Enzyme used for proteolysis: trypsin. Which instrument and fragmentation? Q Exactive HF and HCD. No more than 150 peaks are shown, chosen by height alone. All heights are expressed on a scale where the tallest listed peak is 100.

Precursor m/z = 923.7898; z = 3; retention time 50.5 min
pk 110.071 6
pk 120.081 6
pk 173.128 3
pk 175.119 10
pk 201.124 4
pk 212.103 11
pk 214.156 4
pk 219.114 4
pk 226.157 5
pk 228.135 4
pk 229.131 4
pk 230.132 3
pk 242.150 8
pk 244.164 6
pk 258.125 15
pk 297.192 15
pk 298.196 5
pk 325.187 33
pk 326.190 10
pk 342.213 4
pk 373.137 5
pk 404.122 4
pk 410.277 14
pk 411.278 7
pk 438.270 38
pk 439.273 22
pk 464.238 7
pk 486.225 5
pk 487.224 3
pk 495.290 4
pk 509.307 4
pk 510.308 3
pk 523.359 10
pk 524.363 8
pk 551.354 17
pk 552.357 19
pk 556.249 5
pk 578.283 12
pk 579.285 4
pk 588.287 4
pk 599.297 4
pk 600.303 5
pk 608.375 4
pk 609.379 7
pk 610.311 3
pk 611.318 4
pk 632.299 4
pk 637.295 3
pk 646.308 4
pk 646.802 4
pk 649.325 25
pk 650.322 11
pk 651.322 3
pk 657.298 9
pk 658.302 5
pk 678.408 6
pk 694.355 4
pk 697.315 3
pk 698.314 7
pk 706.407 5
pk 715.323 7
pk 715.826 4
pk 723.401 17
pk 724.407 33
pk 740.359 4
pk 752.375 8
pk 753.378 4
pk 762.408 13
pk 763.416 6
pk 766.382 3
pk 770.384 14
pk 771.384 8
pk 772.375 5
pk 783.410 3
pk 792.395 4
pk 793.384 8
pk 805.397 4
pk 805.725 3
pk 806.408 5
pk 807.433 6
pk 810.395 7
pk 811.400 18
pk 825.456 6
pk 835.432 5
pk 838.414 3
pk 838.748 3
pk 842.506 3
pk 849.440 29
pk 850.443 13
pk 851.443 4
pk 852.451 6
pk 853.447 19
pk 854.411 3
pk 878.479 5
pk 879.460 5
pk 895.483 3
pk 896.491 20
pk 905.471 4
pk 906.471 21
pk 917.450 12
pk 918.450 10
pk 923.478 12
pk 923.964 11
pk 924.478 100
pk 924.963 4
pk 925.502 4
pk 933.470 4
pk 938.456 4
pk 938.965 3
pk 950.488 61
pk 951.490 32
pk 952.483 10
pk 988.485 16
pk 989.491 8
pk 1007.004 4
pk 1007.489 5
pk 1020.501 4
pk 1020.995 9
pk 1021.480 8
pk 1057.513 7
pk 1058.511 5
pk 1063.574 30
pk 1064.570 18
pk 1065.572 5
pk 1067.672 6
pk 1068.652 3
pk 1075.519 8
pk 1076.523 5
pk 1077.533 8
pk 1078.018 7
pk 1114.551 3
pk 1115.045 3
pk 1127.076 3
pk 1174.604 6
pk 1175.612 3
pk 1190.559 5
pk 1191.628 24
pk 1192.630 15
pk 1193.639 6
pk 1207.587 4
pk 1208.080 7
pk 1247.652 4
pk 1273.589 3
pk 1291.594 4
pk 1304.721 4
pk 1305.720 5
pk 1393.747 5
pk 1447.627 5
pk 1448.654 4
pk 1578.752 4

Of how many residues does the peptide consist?
Residues: 26.

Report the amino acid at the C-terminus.
Arginine, R.

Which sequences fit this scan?
FAAEHTIFASN(deam)TSSLQITSLANSTTR [very strong]

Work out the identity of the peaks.
110.071 → immonium H
120.081 → immonium F
175.119 → y1
219.114 → b2
556.249 → b5
578.283 → y5
579.285 → y5 iso1
632.299 → y6-NH3
637.295 → b12-H2O²⁺
646.308 → b12²⁺
649.325 → y6
650.322 → y6 iso1
651.322 → y6 iso2
657.298 → b6
658.302 → b6 iso1
752.375 → b7-H2O
753.378 → b7-H2O iso1
762.408 → y7
763.416 → y7 iso1
770.384 → b7
771.384 → b7 iso1
849.440 → y8
850.443 → y8 iso1
851.443 → y8 iso2
917.450 → b8
918.450 → b8 iso1
933.470 → y9-NH3
950.488 → y9
951.490 → y9 iso1
988.485 → b9
989.491 → b9 iso1
1057.513 → b10-H2O
1058.511 → b10-H2O iso1
1063.574 → y10
1064.570 → y10 iso1
1065.572 → y10 iso2
1075.519 → b10
1076.523 → b10 iso1
1174.604 → y11-NH3
1175.612 → y11-NH3 iso1
1191.628 → y11
1192.630 → y11 iso1
1193.639 → y11 iso2
1273.589 → b12-H2O
1291.594 → b12
1304.721 → y12
1305.720 → y12 iso1
1578.752 → b15

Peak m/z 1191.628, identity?
The ion observed at m/z 1191.628 is y11. It represents the last 11 residues (QITSLANSTTR), charge 1+.

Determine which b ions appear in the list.
b2, b5, b6, b7, b8, b9, b10, b12 and b15.

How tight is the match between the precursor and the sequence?
Taking 923.7945 as the calculated m/z, the error equals -5.1 ppm.